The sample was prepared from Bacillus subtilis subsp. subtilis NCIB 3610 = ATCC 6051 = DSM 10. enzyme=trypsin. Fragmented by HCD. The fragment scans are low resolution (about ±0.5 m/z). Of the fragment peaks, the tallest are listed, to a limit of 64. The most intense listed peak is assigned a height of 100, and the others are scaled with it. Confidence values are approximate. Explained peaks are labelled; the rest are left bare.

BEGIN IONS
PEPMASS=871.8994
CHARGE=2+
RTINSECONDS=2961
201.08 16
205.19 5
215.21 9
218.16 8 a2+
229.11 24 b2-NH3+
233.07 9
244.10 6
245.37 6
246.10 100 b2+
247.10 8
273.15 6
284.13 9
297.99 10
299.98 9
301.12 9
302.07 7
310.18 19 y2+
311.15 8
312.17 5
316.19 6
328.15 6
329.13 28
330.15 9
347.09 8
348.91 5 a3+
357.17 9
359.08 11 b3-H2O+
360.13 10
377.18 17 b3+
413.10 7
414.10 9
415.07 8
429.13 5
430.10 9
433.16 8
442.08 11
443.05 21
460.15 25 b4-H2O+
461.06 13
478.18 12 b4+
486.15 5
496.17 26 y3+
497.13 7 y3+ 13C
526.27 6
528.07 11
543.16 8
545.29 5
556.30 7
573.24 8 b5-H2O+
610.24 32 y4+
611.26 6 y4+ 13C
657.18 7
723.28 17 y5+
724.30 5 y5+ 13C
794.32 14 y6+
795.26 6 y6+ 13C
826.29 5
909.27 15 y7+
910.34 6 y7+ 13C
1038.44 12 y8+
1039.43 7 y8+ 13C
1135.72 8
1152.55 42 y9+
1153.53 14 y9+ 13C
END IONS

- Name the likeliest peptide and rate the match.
  MNMTINEDALNWYK [0.99]

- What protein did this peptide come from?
  Pyruvate dehydrogenase inhibitor (pdhI, Q45063), residues 1 to 14.

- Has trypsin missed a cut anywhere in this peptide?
  Count: 0.

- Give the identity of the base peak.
  Ion b2+ is the peak at m/z 246.10: the first 2 residues (MN), charge 1+.

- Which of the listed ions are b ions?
  b2, b3 and b4.